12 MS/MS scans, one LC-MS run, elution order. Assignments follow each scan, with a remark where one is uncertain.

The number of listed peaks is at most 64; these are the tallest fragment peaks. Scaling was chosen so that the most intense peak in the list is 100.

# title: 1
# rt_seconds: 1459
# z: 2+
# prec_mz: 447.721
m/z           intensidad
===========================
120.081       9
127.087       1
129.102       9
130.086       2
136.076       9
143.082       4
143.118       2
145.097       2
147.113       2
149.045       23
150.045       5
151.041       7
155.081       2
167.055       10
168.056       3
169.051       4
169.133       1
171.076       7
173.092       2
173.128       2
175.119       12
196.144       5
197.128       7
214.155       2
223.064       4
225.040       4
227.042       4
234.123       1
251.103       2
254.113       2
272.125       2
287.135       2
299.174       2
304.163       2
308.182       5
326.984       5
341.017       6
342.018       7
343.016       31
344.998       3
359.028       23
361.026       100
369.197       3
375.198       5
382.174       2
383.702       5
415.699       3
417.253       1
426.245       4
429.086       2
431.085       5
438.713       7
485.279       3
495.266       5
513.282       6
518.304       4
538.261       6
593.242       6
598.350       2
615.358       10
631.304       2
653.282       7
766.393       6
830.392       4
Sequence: QLDYAER - 90%
PTMs: none
Explained intensity: 10%
Neutral mass: 893.427 Da
Peak identities:
y1 175.12
y2 304.16
y3 375.20
y4 538.26
y2-NH3 287.14
a2 214.16
precursor-H2O²⁺ 438.71
imm. Y 136.08

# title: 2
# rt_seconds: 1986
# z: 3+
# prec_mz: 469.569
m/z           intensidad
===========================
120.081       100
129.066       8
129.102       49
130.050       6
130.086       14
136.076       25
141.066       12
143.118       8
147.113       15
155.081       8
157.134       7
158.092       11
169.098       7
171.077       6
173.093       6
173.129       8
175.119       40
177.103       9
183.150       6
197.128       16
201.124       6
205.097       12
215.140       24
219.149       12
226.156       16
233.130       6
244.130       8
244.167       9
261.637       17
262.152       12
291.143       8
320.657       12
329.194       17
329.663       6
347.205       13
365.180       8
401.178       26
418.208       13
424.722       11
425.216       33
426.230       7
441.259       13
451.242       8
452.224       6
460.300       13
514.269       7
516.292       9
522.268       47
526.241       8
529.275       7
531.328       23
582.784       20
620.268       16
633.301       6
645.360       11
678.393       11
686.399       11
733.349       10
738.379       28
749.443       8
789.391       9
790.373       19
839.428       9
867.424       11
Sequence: EIIREDEPYSR - 99%
PTMs: none
Explained intensity: 32%
Neutral mass: 1405.685 Da
Peak identities:
y1 175.12
y2 262.15
y3 425.22
y4 522.27
y4²⁺ 261.64
y8²⁺ 526.24
y9²⁺ 582.78
y1-NH3 158.09
y5-H2O 633.30
b6-H2O 738.38
b7-H2O 867.42
a2 215.14
int(RED) 401.18
imm. Y 136.08

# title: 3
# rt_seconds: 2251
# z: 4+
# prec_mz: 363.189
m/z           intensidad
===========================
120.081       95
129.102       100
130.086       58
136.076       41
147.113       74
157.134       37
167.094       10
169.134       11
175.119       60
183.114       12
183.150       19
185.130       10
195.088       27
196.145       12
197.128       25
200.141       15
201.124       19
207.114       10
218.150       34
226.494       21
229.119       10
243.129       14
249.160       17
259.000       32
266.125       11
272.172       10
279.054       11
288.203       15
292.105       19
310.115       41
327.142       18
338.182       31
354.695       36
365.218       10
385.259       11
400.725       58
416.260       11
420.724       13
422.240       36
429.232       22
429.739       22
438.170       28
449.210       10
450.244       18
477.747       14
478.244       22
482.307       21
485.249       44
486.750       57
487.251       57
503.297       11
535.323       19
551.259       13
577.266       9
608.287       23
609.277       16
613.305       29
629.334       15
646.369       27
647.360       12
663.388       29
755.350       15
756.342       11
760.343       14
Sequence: LAIPGTHDTMTHR - 90%
PTMs: none
Explained intensity: 10%
Neutral mass: 1448.727 Da
Peak identities:
y1 175.12
y3²⁺ 207.11
y6 760.34
y7²⁺ 449.21
b2 185.13
b6-H2O 535.32
a2 157.13

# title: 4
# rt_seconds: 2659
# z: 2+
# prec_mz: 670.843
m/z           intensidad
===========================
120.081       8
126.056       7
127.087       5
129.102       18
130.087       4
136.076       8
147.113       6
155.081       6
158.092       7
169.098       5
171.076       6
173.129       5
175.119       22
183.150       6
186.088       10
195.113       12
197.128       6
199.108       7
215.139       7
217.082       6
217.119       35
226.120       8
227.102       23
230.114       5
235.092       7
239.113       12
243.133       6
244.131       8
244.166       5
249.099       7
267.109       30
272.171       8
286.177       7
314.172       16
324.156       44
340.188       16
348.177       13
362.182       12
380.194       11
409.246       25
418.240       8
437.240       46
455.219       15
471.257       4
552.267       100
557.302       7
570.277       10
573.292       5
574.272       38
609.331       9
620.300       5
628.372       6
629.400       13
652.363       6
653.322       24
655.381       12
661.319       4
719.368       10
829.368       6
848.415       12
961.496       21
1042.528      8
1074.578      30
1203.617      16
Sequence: HEILEVSDVSGR - 99%
PTMs: none
Explained intensity: 25%
Neutral mass: 1339.671 Da
Peak identities:
y1 175.12
y4 418.24
y6 620.30
y7 719.37
y8 848.42
y9 961.50
y10 1074.58
y11 1203.62
b2 267.11
b3 380.19
y1-NH3 158.09
b2-H2O 249.10
b3-H2O 362.18
a2 239.11
int(VSG-H2O) 226.12
int(VSG) 244.13

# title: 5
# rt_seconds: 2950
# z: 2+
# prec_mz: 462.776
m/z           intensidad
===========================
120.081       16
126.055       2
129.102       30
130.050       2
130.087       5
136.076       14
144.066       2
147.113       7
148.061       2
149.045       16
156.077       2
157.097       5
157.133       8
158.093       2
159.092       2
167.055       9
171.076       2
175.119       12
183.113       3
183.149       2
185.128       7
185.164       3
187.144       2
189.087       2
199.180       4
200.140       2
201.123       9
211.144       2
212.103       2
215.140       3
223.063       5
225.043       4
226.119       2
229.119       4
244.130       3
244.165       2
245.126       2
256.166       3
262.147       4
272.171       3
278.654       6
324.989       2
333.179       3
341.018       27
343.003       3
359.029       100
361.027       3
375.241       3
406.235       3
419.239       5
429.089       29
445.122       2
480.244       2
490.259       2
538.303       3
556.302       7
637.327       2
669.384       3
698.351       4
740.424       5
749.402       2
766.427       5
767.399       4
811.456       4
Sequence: IAAIHFPR - 50%; alternatively IAALHFPR - 50%
Neutral mass: 923.537 Da
Peak identities, taking the likeliest candidate:
y1 175.12
y2 272.17
y3 419.24
y4 556.30
y4²⁺ 278.65
y5 669.38
y6 740.42
y7 811.46
y7²⁺ 406.24
b2 185.13
b3 256.17
y1-NH3 158.09
a2 157.13
imm. F 120.08

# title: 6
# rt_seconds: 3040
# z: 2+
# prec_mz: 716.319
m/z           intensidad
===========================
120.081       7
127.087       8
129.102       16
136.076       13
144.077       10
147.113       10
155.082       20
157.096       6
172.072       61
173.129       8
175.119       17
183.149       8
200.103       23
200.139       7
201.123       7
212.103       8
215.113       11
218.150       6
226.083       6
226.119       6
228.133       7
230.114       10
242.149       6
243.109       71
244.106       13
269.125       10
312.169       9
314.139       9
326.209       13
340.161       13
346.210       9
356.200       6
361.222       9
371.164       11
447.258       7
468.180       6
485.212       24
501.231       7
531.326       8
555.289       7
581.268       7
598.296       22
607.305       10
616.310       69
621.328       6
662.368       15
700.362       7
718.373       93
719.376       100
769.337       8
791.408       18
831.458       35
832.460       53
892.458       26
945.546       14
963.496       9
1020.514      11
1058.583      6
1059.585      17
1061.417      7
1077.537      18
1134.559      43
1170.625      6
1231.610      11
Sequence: AGIEYEGEFDSSK - 90%
PTMs: none
Explained intensity: 5%
Neutral mass: 1430.623 Da
Peak identities:
y1 147.11
y7 769.34
b3 242.15
y1-H2O 129.10
imm. F 120.08
imm. Y 136.08
Another precursor seems to contribute: LSPGGGATEMAVSVR (2+), giving y1 175.12, b2 201.12, y3 361.22, y5 531.33, y6 662.37, y7 791.41, y8 892.46, y9 963.50, y10 1020.51, y11 1077.54, y12 1134.56, y13 1231.61

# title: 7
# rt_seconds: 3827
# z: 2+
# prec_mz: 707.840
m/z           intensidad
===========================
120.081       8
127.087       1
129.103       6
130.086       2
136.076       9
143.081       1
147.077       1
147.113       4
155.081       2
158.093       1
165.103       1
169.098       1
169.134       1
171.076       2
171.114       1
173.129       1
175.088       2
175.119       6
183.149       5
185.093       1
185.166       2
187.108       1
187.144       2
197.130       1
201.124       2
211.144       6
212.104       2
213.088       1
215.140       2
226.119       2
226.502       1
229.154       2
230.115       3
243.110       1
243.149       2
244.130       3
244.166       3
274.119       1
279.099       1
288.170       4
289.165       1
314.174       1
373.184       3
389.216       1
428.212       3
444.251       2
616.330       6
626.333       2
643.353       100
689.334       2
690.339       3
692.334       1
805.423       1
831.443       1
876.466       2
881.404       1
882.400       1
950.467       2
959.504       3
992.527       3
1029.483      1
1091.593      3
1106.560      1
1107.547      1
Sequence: YDLM[Oxidation]AATMLGQGK - 80%; alternatively YDIM[Oxidation]AATMLGQGK - 10%
Neutral mass: 1413.665 Da
Peak identities, taking the likeliest candidate:
y1 147.11
y4 389.22
y8 805.42
y9 876.47
b2 279.10
y1-H2O 129.10
y1-NH3 130.09
y2-NH3 187.11
y10-CH4SO 959.50
imm. Y 136.08

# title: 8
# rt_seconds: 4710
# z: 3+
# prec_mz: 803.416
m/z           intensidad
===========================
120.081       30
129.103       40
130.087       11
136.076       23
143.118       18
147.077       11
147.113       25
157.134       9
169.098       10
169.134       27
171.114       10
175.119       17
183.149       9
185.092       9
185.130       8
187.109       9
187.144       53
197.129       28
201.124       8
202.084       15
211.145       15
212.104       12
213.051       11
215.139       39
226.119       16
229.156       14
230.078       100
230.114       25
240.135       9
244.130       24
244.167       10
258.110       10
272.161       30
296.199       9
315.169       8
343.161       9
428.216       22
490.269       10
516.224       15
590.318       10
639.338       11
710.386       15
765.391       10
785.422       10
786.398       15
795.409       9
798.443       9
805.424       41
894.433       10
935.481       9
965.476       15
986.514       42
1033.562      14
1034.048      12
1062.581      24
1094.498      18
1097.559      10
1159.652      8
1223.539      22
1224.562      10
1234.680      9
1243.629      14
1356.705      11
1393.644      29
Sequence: DNLPVVSAANALEQPAVEDAKEK - 90%
PTMs: none
Explained intensity: 35%
Neutral mass: 2407.226 Da
Peak identities:
y1 147.11
y5 590.32
y9 986.51
y11 1243.63
y12 1356.71
y18²⁺ 935.48
y20²⁺ 1033.56
b2 230.08
b3 343.16
y1-H2O 129.10
y1-NH3 130.09
y10-NH3 1097.56
b2-NH3 213.05
a2 202.08
a3 315.17
int(SAA-H2O) 212.10
int(SAA) 230.11
int(PVV) 296.20
int(NALE) 428.22

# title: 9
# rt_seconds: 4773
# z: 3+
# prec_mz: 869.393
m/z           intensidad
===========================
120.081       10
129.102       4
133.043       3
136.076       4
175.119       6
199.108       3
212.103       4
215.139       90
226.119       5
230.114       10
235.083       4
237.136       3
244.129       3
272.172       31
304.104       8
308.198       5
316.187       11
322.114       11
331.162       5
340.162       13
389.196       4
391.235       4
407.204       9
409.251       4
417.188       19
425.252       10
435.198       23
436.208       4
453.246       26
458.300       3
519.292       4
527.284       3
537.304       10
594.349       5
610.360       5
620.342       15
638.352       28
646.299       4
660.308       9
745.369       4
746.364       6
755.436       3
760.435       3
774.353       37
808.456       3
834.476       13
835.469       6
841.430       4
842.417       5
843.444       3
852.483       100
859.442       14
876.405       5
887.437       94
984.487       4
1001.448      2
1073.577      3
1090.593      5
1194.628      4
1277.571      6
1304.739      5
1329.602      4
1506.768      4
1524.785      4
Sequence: VHDLTFQC[Carbamidomethyl]FEPNNQMVVC[Carbamidomethyl]DPR - 90%
PTMs: carbamidomethylation on C8 and carbamidomethylation on C18
Explained intensity: 11%
Neutral mass: 2605.157 Da
Peak identities:
y1 175.12
y2 272.17
y5 646.30
y6 745.37
y7 876.41
y11 1329.60
b2 237.14
b7 841.43
b8 1001.45
b10 1277.57
imm. F 120.08
imm. C(cam) 133.04

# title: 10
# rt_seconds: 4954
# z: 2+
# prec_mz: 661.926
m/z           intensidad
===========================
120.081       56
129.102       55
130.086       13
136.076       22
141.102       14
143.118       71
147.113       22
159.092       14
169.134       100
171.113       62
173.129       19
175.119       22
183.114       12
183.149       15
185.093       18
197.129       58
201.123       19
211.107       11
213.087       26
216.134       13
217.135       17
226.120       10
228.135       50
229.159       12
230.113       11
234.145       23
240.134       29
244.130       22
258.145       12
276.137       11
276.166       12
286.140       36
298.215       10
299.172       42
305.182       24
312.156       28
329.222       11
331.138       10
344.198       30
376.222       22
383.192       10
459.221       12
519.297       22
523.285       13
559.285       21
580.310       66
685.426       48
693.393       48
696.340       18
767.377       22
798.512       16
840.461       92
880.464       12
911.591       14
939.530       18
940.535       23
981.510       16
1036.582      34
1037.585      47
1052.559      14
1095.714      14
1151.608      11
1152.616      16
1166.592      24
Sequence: VQAILIPVGLTAK - 90%
PTMs: none
Explained intensity: 18%
Neutral mass: 1321.837 Da
Peak identities:
y1 147.11
y7 685.43
y8 798.51
y9 911.59
y11 1095.71
b2 228.14
b3 299.17
y1-H2O 129.10
y1-NH3 130.09
y2-NH3 201.12
b2-NH3 211.11
Another precursor seems to contribute: VADPVFLGFAASK (2+), giving b2 171.11, y2 234.15, b3 286.14, y3 305.18, y4 376.22, b4 383.19, y5 523.29, y6 580.31, y7 693.39, y8 840.46, y9 939.53, y10 1036.58, y11 1151.61

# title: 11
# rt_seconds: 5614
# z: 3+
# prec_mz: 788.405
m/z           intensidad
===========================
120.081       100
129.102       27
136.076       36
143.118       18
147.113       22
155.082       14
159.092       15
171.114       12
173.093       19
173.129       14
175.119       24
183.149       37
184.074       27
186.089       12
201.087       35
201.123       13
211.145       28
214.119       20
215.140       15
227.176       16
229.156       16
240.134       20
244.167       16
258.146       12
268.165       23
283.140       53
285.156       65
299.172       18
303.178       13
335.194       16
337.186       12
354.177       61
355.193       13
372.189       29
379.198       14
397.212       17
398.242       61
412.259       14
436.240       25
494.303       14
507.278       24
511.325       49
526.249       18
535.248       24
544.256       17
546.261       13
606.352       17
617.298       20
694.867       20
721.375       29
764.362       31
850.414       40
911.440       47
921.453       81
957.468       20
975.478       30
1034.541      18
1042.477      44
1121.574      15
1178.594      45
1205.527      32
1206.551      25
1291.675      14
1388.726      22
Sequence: EALTEIGNFPLGSLAEDVATSTK - 99%
PTMs: none
Explained intensity: 46%
Neutral mass: 2362.193 Da
Peak identities:
y1 147.11
y3 335.19
y4 436.24
y5 507.28
y7 721.38
y8 850.41
y9 921.45
y10 1034.54
y11 1121.57
y12 1178.59
y13 1291.68
y14 1388.73
y14²⁺ 694.87
b2 201.09
b5 544.26
b9 975.48
y1-H2O 129.10
y3-H2O²⁺ 159.09
b4-H2O 397.21
b5-H2O 526.25
b9-H2O 957.47
a2 173.09
int(LGS-H2O) 240.13
int(LGS) 258.15
int(PLG) 268.17
int(IGN) 285.16
imm. F 120.08

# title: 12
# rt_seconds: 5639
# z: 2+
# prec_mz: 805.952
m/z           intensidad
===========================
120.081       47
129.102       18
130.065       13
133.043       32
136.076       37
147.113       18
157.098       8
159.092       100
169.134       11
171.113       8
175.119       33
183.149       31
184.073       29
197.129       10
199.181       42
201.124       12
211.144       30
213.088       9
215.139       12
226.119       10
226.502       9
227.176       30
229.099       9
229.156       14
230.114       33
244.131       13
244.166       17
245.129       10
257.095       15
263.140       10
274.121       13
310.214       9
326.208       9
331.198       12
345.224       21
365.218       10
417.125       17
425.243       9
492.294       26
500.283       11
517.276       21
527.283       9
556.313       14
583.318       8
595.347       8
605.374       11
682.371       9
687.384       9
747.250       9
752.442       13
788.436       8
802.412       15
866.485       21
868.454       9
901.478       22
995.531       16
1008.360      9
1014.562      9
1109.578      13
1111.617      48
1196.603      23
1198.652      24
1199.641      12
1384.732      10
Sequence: LLWSPIVDAVWSPK - 99%
PTMs: none
Explained intensity: 39%
Neutral mass: 1609.889 Da
Peak identities:
y1 147.11
y2 244.17
y3 331.20
y4 517.28
y6 687.38
y7 802.41
y8 901.48
y9 1014.56
y10 1111.62
y10²⁺ 556.31
y11 1198.65
y12 1384.73
b2 227.18
b4 500.28
y1-H2O 129.10
a2 199.18
int(PIV) 310.21
int(PIVD) 425.24
int(PIVDAV) 595.35
imm. W 159.09

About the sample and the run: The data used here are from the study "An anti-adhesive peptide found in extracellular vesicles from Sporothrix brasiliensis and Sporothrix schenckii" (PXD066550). The analysed material came from Sporothrix sp. The peptides come from proteins digested with trypsin. Measured on Orbitrap Exploris 480 (HCD).